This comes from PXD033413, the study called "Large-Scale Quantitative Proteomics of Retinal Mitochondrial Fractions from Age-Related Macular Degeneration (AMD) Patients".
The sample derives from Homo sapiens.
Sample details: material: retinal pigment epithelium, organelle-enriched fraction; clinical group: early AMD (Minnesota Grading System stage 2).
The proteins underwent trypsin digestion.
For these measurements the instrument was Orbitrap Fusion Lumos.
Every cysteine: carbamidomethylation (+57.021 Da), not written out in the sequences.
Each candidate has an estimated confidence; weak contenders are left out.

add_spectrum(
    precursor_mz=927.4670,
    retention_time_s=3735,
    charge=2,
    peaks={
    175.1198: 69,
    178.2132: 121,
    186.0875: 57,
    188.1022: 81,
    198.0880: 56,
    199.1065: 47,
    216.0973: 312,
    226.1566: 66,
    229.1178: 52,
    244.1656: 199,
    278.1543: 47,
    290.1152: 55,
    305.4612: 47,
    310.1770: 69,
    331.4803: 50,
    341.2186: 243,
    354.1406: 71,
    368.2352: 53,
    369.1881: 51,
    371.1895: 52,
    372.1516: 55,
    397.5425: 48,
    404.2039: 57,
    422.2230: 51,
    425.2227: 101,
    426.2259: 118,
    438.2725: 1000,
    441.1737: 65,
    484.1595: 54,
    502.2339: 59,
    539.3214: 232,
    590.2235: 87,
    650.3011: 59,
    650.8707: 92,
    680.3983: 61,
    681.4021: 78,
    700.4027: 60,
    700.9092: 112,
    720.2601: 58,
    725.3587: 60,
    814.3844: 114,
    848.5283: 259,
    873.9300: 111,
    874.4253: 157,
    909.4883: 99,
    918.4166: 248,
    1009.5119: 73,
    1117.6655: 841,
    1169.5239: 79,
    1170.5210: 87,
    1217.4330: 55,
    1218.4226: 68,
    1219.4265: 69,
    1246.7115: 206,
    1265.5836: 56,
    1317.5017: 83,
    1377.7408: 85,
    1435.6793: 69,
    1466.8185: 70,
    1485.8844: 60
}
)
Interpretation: NTSSSMEPTAPLVTPPPK
Match confidence: 99%
Alternative assignments: -
Theoretical neutral mass: 1852.9241 Da
Cleavages seen: 9 of 17
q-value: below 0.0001
Taxon: Homo sapiens
Measured neutral mass: 1852.919 Da
Order taken from the database: N1-T2, P8-A10, P11-V13, P17-K18
Ion assignments: a2+ (188.1022); b2-H2O+ (198.0880); int PT (199.1065); b2+ (216.0973); y2-H2O+ (226.1566); y2+ (244.1656); y3+ (341.2186); b4-H2O+ (372.1516); y4+ (438.2725); y5+ (539.3214); b6-H2O+ (590.2235); b7-NH3+ (720.2601); y8+ (848.5283); y11+ (1117.6655); y12+ (1246.7115); y13+ (1377.7408)